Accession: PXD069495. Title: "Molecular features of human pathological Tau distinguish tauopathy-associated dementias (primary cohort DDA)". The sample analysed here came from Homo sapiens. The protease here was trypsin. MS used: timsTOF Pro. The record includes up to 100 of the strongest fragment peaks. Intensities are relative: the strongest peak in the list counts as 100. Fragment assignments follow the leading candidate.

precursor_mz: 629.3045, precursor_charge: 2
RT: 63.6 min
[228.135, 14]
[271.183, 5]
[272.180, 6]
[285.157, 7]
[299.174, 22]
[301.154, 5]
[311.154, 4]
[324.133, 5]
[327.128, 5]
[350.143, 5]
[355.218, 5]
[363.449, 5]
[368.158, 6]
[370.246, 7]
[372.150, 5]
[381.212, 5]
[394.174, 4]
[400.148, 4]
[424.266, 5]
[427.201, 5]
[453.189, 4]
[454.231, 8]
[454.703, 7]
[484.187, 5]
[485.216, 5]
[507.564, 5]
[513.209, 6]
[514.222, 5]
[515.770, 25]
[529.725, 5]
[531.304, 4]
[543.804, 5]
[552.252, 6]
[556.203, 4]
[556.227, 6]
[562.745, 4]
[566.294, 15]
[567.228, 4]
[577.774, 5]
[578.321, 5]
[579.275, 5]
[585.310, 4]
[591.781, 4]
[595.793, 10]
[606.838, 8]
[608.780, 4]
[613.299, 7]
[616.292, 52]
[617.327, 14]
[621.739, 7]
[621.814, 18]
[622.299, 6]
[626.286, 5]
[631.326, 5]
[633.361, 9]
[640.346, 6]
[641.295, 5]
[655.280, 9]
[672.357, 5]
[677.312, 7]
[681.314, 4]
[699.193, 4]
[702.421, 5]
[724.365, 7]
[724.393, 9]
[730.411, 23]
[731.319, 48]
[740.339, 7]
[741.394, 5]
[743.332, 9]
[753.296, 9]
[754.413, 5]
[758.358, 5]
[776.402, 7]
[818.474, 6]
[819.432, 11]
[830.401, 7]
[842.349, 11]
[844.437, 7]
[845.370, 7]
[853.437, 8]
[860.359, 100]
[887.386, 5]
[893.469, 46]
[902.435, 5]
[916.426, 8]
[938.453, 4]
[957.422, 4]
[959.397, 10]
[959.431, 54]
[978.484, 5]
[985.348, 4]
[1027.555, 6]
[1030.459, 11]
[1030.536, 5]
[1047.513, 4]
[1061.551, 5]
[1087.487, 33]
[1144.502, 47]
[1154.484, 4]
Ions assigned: y4 at 616.292, y5 +D at 731.319, y6 +E at 860.359, y7 +V at 959.431, y8 +A at 1030.459, y9 +G at 1087.487, y10 +G at 1144.502, b3 +LGG at 228.135, b4 +A at 299.174, y6-H2O at 842.349, internal GGAV at 285.157
Candidates:
* LGGAVEDYFMR (confidence 0.99)
Modified residues: none; Chemical formula: C56H84N14O17S; Calculated monoisotopic mass: 1256.5860 Da; From protein: Pre-rRNA-processing protein TSR2 homolog (TSR2, Q969E8); Taxon: Homo sapiens; Neutral mass: 1256.594 Da; Residues the ladder does not order: Y8-R11